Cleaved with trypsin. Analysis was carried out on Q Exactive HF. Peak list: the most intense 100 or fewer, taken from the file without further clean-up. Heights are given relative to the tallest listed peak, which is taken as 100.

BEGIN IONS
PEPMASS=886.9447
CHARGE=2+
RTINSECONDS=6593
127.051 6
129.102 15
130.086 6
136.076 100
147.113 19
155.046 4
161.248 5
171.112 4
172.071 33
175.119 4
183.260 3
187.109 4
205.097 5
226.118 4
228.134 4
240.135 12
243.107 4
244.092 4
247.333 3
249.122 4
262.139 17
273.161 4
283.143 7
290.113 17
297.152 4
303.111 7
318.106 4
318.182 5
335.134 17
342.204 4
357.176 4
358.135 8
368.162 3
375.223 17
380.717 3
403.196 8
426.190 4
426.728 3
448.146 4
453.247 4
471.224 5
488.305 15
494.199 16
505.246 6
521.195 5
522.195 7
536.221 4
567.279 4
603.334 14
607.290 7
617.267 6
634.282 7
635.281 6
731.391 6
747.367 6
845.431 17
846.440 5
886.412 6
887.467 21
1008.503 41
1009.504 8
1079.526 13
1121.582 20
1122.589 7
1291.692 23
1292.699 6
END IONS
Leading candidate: GNYFGLIYNQDLLDK 99%
Calculated monoisotopic mass: 1771.8781 Da; Mass error: -1.8 ppm; Matched intensity: 68%; Backbone bonds with an ion: 12 of 14; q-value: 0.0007; Neutral mass: 1771.875 Da; Residues whose order the peaks leave open: G1-N2, G5-L6
Fragment assignments: 129.102 -> y1-H2O, 130.086 -> y1-NH3, 136.076 -> immonium Y, 147.113 -> y1, 155.046 -> b2-NH3, 171.112 -> internal GL, 172.071 -> b2, 205.097 -> internal FG, 243.107 -> internal NQ, 244.092 -> internal QD, 262.139 -> y2, 318.106 -> b3-NH3, 318.182 -> internal FGL, 335.134 -> b3, 342.204 -> internal DLL, 357.176 -> internal QDL, 358.135 -> internal NQD, 368.162 -> internal YFG, 375.223 -> y3, 471.224 -> internal NQDL, 488.305 -> y4, 521.195 -> internal YNQD, 522.195 -> b5-NH3, 603.334 -> y5, 731.391 -> y6, 845.431 -> y7, 846.440 -> y7 isotope, 1008.503 -> y8, 1009.504 -> y8 isotope, 1121.582 -> y9, 1122.589 -> y9 isotope, 1291.692 -> y11, 1292.699 -> y11 isotope